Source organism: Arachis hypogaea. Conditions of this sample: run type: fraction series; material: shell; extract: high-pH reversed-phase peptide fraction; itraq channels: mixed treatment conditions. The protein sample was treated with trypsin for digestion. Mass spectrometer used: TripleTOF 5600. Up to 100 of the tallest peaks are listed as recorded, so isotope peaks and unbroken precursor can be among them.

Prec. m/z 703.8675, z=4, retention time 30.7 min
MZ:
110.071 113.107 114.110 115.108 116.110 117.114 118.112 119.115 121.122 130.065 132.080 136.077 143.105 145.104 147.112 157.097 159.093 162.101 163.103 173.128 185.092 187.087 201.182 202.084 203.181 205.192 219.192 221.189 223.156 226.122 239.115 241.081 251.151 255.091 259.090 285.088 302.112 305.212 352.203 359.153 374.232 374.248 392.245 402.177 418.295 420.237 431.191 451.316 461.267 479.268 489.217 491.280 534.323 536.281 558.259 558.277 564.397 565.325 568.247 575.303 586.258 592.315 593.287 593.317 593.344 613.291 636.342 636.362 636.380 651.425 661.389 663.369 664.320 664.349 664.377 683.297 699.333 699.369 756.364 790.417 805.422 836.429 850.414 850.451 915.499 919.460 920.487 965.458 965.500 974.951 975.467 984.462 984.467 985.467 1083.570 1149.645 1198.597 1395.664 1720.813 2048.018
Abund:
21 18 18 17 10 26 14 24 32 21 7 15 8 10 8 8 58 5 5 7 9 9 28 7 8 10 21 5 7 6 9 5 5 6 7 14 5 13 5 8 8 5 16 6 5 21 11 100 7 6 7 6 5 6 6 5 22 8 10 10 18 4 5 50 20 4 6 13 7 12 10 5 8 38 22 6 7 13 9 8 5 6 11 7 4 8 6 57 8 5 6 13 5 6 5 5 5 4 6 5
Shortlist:
* [iTRAQ8plex]-SSNAWDPSYTHIGIDVNSIK[iTRAQ8plex]: 99%
Modified residues: an iTRAQ 8-plex tag on the N-terminus and an iTRAQ 8-plex tag on K20; Formula: C111[13C]14H194N32[15N]2O39; Precursor error: -8.7 ppm; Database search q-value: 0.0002; Taxon: Arachis hypogaea; Residues the ladder does not order: P7-G13, I14-D15
Ions assigned:
m/z 451.316: y1
m/z 564.397: y2
m/z 651.425: y3
m/z 392.245: b1
m/z 479.268: b2
m/z 593.317: b3
m/z 664.349: b4
m/z 850.451: b5
m/z 965.458: b6
m/z 1720.813: b13
m/z 974.951: b15²⁺
m/z 2048.018: b16
m/z 374.232: y4-H2O²⁺
m/z 915.499: y14-H2O²⁺
m/z 461.267: b2-H2O
m/z 575.303: b3-H2O
m/z 1395.664: b10-H2O
m/z 565.325: a3
m/z 636.362: a4
m/z 699.369: precursor-H2O⁴⁺
m/z 157.097: int. PS-CO
m/z 185.092: int. PS
m/z 223.156: int. HI-CO
m/z 251.151: int. HI
m/z 302.112: int. WD
m/z 402.177: int. YTH
m/z 586.258: int. PSYTH
m/z 110.071: imm H
m/z 136.077: imm Y
m/z 159.093: imm W
m/z 305.212: intact tag
m/z 113.107: reporter ion
m/z 114.110: reporter ion
m/z 115.108: reporter ion
m/z 116.110: reporter ion
m/z 117.114: reporter ion
m/z 118.112: reporter ion
m/z 119.115: reporter ion
m/z 121.122: reporter ion